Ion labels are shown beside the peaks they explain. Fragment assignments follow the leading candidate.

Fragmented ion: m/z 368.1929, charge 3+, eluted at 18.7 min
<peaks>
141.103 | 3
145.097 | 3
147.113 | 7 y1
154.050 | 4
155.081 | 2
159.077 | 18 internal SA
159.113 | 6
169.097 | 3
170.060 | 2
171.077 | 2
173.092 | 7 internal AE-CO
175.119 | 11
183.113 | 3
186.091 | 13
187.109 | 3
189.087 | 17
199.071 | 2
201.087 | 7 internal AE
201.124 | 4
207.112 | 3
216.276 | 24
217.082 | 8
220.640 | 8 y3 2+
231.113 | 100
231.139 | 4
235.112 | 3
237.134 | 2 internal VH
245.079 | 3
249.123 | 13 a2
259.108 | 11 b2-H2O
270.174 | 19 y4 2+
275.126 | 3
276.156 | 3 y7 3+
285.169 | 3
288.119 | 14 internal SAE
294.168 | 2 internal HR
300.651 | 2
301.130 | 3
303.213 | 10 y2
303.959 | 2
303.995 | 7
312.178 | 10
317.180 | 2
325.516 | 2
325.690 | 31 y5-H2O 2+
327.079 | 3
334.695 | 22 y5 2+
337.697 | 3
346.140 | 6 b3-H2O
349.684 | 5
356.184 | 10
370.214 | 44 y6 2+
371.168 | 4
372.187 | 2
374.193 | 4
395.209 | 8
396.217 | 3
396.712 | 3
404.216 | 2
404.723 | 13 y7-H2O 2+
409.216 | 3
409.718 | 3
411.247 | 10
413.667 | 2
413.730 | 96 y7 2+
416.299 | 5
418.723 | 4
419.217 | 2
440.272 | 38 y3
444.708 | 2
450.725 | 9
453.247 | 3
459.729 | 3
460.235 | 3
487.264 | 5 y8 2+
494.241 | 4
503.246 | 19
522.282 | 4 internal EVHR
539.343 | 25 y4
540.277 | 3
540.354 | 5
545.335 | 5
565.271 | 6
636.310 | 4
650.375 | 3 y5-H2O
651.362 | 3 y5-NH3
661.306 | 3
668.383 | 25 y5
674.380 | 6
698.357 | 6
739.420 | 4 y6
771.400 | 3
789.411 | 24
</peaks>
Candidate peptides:
  EFSAEVHRK (0.99)
Mods: none; Formula: C48H75N15O15; Calculated mass: 1101.5567 Da; Precursor error: +0.1 ppm; Matched intensity: 50%; Backbone bonds with an ion: 8 of 8; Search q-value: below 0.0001; Precursor neutral mass: 1101.557 Da; Order not fixed by the main ion series: none

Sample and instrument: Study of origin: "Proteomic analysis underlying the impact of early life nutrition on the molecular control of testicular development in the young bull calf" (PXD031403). Organism: Bos taurus. Conditions of this sample: material: testes parenchyma. Digestion of the proteins employed trypsin. Fragmentation: HCD; instrument: Q Exactive.